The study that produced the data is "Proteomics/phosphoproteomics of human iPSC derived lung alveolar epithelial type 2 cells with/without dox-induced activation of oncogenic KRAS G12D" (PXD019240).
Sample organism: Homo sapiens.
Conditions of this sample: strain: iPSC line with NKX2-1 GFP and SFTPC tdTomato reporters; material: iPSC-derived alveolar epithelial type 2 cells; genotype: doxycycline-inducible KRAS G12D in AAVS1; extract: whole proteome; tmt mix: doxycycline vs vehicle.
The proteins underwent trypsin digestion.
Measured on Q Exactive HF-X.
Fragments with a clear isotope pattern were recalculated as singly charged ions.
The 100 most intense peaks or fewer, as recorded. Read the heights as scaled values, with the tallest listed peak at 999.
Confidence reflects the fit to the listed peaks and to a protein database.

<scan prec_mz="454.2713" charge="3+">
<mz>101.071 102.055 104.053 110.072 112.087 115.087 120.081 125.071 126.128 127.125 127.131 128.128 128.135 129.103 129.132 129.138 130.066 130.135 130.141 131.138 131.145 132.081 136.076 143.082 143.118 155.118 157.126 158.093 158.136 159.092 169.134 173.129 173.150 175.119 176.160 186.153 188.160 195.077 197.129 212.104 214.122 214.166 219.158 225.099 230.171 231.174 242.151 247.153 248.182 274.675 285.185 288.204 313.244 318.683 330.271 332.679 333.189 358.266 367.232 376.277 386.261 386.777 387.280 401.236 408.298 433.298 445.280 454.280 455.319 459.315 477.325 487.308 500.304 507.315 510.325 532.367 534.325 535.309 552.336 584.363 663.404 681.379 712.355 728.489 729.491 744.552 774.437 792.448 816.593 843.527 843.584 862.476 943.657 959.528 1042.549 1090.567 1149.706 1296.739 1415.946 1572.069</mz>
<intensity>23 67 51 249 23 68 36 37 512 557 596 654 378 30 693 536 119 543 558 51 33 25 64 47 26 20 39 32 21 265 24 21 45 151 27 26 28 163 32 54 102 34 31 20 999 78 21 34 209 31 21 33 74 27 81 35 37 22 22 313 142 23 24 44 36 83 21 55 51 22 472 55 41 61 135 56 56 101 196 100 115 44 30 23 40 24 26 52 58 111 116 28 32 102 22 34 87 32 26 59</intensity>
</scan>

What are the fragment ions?
376.28 (y(1)), 477.33 (y(2)), 663.40 (y(3)), 792.45 (y(4)), 1149.71 (y(5)), 212.10 (b(2)), 285.19 (b(3)++), 358.27 (y(1)-H2O), 459.32 (y(2)-H2O), 774.44 (y(4)-H2O), 195.08 (b(2)-NH3), 552.34 (b(3)-NH3), 681.38 (b(4)-NH3), 584.36 (PK[TMT6plex]E internal), 102.06 (immonium E), 159.09 (immonium W), 230.17 (tag ion), 126.13 (tag reporter), 127.13 (tag reporter), 127.13 (tag reporter), 128.13 (tag reporter), 128.14 (tag reporter), 129.13 (tag reporter), 129.14 (tag reporter), 130.14 (tag reporter), 130.14 (tag reporter), 131.14 (tag reporter), 131.15 (tag reporter), 231.17 (tag ion isotope)

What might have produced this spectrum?
NPK[TMT6plex]EWTK[TMT6plex], probability 0.98

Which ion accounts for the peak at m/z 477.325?
The identity of the m/z 477.325 peak is y(2): the last 2 residues (TK), charge 1+.

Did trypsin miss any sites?
n = 1; after K3.

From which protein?
Glycogen phosphorylase, brain form (PYGB, P11216), residues 794 to 800.

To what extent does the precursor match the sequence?
A theoretical m/z of 454.2712 puts the error at +0.3 ppm.